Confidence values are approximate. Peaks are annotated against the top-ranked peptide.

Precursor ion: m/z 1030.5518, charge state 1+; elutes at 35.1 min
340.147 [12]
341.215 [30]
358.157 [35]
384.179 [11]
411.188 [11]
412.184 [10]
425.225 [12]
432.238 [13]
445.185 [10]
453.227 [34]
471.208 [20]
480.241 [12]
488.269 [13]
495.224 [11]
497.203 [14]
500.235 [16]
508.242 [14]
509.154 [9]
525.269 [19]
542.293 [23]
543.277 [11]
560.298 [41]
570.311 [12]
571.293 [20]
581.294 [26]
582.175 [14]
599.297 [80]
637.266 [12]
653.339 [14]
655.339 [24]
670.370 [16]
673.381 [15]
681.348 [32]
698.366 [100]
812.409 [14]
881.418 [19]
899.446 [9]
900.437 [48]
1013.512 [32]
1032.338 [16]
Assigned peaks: y4+ = 432.238; y5+ = 560.298; y6+ = 673.381; b3+ = 358.157; b5+ = 599.297; b6+ = 698.366; b7+ = 812.409; b8+ = 899.446; y5-H2O+ = 542.293; y5-NH3+ = 543.277; b4-H2O+ = 453.227; a6+ = 670.370; prec-NH3+ = 1013.512; int VLQ = 341.215
What it could be:
#1 EEVLQVNSL - 90%
Modified residues: none | Theoretical neutral mass: 1029.5342 Da | Mass error: +10.0 ppm | Backbone bonds with an ion: 6 of 8 | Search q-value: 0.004 | Organism: Homo sapiens | Observed mass: 1029.545 Da | Order not fixed by the main ion series: E1-V3

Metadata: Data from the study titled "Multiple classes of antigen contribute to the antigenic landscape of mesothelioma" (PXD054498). The sample was obtained from Homo sapiens. Experimental condition: material: pleural effusion cells; clinical group: epithelioid malignant pleural mesothelioma; extract: HLA class I peptides (W6/32 immunoprecipitation). No protease step here; the peptides were measured undigested. Instrument: Bruker Daltonics timsTOF series.